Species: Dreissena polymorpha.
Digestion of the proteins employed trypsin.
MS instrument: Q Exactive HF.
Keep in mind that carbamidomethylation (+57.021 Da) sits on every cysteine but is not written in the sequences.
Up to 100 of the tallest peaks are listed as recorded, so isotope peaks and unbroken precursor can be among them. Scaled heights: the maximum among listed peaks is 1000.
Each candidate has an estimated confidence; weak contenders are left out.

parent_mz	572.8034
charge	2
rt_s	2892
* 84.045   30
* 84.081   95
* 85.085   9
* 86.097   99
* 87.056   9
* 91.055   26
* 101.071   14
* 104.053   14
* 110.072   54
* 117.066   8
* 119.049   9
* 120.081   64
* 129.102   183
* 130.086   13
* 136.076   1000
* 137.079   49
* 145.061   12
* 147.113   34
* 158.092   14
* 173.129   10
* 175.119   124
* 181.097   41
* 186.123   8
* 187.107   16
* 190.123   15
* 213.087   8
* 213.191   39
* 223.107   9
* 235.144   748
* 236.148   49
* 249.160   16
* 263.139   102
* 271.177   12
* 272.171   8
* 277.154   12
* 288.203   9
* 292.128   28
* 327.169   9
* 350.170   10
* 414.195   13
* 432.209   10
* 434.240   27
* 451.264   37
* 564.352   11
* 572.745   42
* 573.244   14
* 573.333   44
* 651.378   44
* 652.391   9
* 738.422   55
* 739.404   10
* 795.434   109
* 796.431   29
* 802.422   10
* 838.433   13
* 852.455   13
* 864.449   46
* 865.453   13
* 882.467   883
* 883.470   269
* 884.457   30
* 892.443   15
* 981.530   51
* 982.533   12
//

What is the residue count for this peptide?
10 residues long.

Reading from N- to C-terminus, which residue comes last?
R, arginine.

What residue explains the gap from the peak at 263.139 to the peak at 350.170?
The spacing of 87.031 matches serine (S), whose residue mass is 87.032.

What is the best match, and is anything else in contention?
YVSGSSLYIR
ID confidence: firm

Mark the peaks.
[(136.076, "immonium Y"), (882.467, "y8"), (235.144, "a2"), (883.470, "y8 iso1"), (175.119, "y1"), (795.434, "y7"), (263.139, "b2"), (86.097, "immonium L/I"), (738.422, "y6"), (981.530, "y9"), (137.079, "immonium Y iso1"), (236.148, "a2 iso1"), (864.449, "y8-H2O"), (651.378, "y5"), (451.264, "y3"), (796.431, "y7 iso1"), (434.240, "y3-NH3"), (249.160, "internal LY-CO"), (187.107, "internal VS"), (158.092, "y1-NH3"), (865.453, "y8-H2O iso1"), (982.533, "y9 iso1"), (271.177, "y2-NH3"), (145.061, "internal SG"), (277.154, "internal LY"), (564.352, "y4"), (350.170, "b3"), (288.203, "y2"), (117.066, "internal SG-CO")]

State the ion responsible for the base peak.
The peak at m/z 136.076 comes from immonium Y, that is, the immonium ion of tyrosine.